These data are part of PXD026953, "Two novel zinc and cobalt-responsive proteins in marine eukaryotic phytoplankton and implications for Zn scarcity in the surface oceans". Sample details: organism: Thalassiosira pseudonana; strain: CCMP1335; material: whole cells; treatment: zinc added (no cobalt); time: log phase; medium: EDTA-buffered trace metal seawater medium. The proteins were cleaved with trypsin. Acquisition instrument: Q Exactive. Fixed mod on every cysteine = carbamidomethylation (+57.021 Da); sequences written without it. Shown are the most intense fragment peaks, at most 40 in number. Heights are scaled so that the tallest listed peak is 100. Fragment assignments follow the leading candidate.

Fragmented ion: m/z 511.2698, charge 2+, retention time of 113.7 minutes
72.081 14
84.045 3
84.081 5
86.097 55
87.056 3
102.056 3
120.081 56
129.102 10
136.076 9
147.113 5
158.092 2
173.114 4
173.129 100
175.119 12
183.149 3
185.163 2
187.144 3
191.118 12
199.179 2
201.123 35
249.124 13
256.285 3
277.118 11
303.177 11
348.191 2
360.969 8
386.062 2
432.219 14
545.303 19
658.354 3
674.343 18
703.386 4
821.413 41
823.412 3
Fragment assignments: [(175.12, "y1"), (303.18, "y3"), (432.22, "y4"), (545.30, "y5"), (674.34, "y6"), (821.41, "y7"), (201.12, "b2"), (348.19, "b3"), (158.09, "y1-NH3"), (173.13, "a2"), (249.12, "int FE-CO"), (277.12, "int FE"), (84.05, "immonium E-H2O"), (86.10, "immonium L/I"), (102.06, "immonium E"), (120.08, "immonium F")]
Top candidate: SIFEIEGAR (firm)
PTMs: none
Explained intensity: 81%
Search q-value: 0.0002
Precursor neutral mass: 1020.525 Da
Residues whose order the peaks leave open: S1-I2, G7-A8